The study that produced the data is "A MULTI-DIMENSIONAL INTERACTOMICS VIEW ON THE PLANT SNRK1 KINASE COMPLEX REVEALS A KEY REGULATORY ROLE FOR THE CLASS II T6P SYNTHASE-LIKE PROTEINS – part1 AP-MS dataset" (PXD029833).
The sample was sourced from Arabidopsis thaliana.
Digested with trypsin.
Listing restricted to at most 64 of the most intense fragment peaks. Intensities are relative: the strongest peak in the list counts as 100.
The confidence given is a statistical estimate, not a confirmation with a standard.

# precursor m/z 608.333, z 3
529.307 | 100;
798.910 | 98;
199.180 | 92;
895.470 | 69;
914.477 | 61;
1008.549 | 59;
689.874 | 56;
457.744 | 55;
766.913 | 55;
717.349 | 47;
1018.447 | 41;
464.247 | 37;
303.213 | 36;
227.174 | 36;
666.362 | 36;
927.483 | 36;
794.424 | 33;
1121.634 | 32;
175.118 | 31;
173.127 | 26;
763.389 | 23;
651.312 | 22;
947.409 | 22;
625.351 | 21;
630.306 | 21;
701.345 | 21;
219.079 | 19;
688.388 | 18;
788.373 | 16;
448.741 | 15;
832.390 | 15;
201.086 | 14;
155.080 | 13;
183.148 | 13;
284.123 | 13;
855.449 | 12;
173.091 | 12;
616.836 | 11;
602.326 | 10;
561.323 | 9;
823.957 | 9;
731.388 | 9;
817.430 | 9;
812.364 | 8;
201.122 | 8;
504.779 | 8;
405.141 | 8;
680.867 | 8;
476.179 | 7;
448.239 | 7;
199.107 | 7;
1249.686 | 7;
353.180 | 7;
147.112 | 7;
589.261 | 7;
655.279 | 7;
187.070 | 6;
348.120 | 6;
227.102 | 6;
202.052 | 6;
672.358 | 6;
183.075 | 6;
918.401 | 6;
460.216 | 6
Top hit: LLAM(ox)EQLLTQHPEKR [99%]
Mods: oxidation on M4; Chemical formula: C79H135N23O24S; Monoisotopic mass: 1821.9771 Da; Intensity explained: 60%; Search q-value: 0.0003; Protein: Alpha,alpha-trehalose-phosphate synthase [UDP-forming] 5 (TPS5, O23617); Position in protein: 353-367; Taxon: Arabidopsis thaliana
Labelled peaks:
529.307 | 100 [y4];
798.910 | 98 [y13++];
199.180 | 92 [a2];
895.470 | 69 [y7];
914.477 | 61 [?];
1008.549 | 59 [y8];
689.874 | 56 [y11++];
457.744 | 55 [?];
766.913 | 55 [y13-CH4SO++];
717.349 | 47 [?];
1018.447 | 41 [?];
464.247 | 37 [?];
303.213 | 36 [y2];
227.174 | 36 [b2];
666.362 | 36 [y5];
927.483 | 36 [?];
794.424 | 33 [y6];
1121.634 | 32 [y9];
175.118 | 31 [y1];
173.127 | 26 [?];
763.389 | 23 [y12++];
651.312 | 22 [?];
947.409 | 22 [?];
625.351 | 21 [y10++];
630.306 | 21 [?];
701.345 | 21 [?];
219.079 | 19 [AM(ox) internal];
688.388 | 18 [?];
788.373 | 16 [?];
448.741 | 15 [?];
832.390 | 15 [?];
201.086 | 14 [?];
155.080 | 13 [?];
183.148 | 13 [?];
284.123 | 13 [?];
855.449 | 12 [y14++];
173.091 | 12 [?];
616.836 | 11 [y10-NH3++];
602.326 | 10 [parent-H2O+++];
561.323 | 9 [y9++];
823.957 | 9 [?];
731.388 | 9 [y12-CH4SO++];
817.430 | 9 [?];
812.364 | 8 [?];
201.122 | 8 [?];
504.779 | 8 [y8++];
405.141 | 8 [M(ox)EQ internal];
680.867 | 8 [y11-H2O++];
476.179 | 7 [AM(ox)EQ internal];
448.239 | 7 [y7++];
199.107 | 7 [PE-CO internal];
1249.686 | 7 [y10];
353.180 | 7 [?];
147.112 | 7 [?];
589.261 | 7 [?];
655.279 | 7 [?];
187.070 | 6 [?];
348.120 | 6 [AM(ox)E internal];
227.102 | 6 [PE internal];
202.052 | 6 [?];
672.358 | 6 [?];
183.075 | 6 [?];
918.401 | 6 [?];
460.216 | 6 [?]